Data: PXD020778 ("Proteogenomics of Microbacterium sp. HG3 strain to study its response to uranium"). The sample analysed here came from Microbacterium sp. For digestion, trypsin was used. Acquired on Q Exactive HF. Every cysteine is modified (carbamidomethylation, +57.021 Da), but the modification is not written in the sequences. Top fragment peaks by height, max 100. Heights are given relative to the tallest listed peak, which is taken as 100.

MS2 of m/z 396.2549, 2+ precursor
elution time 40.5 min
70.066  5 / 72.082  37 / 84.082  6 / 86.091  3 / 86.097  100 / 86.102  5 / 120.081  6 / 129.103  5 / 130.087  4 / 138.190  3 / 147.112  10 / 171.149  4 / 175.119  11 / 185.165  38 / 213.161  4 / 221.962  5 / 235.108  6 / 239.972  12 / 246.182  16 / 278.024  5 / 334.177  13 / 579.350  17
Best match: IVSFVVK
Probability: 65%
Other contenders: LVSFVVK 20%
The I/L forms fit the peaks equally well.
Observed mass: 790.495 Da
Peaks accounted for (first sequence):
147.11	y1+
246.18	y2+
579.35	y5+
213.16	b2+
129.10	y1-H2O+
130.09	y1-NH3+
185.17	a2+
235.11	internal SF
334.18	internal VSF
72.08	Imm-V
84.08	Imm-K-NH3
86.10	Imm-L/I
120.08	Imm-F